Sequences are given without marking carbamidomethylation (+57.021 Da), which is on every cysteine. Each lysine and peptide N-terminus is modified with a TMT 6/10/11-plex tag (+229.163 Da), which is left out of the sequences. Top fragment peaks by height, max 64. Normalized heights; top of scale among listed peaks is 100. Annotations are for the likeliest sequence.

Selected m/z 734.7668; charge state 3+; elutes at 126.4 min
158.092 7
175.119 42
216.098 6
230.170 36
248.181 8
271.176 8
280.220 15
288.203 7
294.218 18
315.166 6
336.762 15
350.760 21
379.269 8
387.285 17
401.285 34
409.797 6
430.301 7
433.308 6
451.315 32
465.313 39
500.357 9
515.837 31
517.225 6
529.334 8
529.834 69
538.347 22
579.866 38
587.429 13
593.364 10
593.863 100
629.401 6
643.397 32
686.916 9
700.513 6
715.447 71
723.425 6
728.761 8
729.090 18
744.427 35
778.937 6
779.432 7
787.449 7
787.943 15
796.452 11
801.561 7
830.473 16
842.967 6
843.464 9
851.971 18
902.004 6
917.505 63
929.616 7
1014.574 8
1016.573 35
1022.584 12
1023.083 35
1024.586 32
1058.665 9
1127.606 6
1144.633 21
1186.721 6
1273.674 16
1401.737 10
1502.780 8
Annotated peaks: y1 = 175.12; y2 = 288.20; y3 = 401.29; y4 = 500.36; y6 = 715.45; y7 = 830.47; y8 = 917.51; y9 = 1016.57; y10 = 1144.63; y11 = 1273.67; y12 = 1401.74; y13 = 1502.78; b1 = 587.43; b1(2+) = 294.22; b2 = 700.51; b2(2+) = 350.76; b3 = 801.56; b4 = 929.62; b4(2+) = 465.31; b5 = 1058.67; b5(2+) = 529.83; b6 = 1186.72; b6(2+) = 593.86; b7(2+) = 643.40; b8(2+) = 686.92; b9(2+) = 744.43; b10(2+) = 787.94; b11(2+) = 851.97; y1-17 = 158.09; y2-17 = 271.18; y10-17 = 1127.61; b10-18(2+) = 778.94; b10-17(2+) = 779.43; b11-18(2+) = 842.97; b11-17(2+) = 843.46; parent-18(3+) = 728.76; parent-17(3+) = 729.09; SQ internal = 216.10; QVS internal = 315.17; whole tag = 230.17
Putative peptide: KLTQEQVSDSQVLIR
Certainty: near certain, 99%
Calculated monoisotopic mass: 2201.2785 Da; Precursor mass error: +0.0 ppm; Matched intensity: 71%; Backbone bonds with an ion: 14 of 14; Observed mass: 2201.279 Da; Stretches of unproven order: none

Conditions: Sample organism: Homo sapiens. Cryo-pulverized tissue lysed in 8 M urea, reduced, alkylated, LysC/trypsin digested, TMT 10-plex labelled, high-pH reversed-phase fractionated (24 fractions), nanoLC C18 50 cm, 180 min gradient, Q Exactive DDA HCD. Conditions of this sample: material: lung tissue; clinical group: never-smoker lung adenocarcinoma without EGFR or ALK alteration; extract: tryptic peptides, high-pH reversed-phase fraction, global proteome; fraction: 7. The proteins were cleaved with trypsin. Instrument = Q Exactive; fragmentation = HCD.